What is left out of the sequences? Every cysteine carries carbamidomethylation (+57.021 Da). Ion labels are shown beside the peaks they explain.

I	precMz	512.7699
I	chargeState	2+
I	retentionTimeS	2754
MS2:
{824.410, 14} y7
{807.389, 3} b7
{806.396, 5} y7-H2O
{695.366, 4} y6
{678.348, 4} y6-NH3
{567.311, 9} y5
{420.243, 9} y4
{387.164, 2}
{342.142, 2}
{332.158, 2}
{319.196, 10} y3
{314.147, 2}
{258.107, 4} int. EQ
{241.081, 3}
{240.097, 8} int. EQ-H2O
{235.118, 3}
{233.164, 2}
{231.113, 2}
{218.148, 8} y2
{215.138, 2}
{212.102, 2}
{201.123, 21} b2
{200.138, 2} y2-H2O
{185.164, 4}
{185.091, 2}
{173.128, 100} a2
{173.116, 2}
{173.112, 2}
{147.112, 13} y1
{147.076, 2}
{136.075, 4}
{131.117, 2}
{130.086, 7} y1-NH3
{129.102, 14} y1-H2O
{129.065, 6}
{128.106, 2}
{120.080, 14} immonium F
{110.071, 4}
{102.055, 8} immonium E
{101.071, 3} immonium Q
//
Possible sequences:
1. SLEQFTTAK, probability 99%
Modifications: none | Monoisotopic mass: 1023.5237 Da | Explained intensity: 83% | Residues the ladder does not order: S1-L2

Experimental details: Proteolysis was carried out with trypsin. MS instrument: Q Exactive | fragmentation: HCD.